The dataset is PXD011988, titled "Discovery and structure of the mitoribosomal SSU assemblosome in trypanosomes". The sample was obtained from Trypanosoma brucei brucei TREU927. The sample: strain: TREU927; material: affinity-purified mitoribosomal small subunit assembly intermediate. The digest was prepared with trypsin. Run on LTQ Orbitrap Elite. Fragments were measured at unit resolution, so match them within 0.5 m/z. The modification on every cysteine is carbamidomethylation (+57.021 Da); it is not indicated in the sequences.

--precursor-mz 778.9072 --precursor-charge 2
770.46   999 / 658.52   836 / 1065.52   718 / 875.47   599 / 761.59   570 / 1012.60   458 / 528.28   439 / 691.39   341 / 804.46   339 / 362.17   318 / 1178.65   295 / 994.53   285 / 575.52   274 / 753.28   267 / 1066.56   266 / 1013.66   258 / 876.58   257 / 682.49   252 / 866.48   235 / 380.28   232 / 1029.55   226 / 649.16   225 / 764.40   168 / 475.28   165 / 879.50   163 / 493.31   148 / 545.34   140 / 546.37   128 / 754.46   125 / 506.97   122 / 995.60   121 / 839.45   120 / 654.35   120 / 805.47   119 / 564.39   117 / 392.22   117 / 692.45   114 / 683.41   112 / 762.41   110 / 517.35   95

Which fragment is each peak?
mz,ion
528.28,y6
691.39,y7
804.46,y8
875.47,y9
1012.60,y10
506.97,y10^2+
575.52,y11^2+
545.34,b4
682.49,b5
753.28,b6
866.48,b7
1029.55,b8
994.53,y10-18
380.28,a3
517.35,a4
654.35,a5
683.41,b5 isotope
692.45,y7 isotope
754.46,b6 isotope
805.47,y8 isotope
876.58,y9 isotope
995.60,y10-18 isotope
1013.66,y10 isotope

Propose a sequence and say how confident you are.
LFFHHALYPAGGAR [0.99]

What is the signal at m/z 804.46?
Peak m/z 804.46 -> y8: the last 8 residues (LYPAGGAR), charge 1+.

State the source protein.
Uncharacterized protein (Tb05.28F8.800, Q57W22), residues 65 to 78.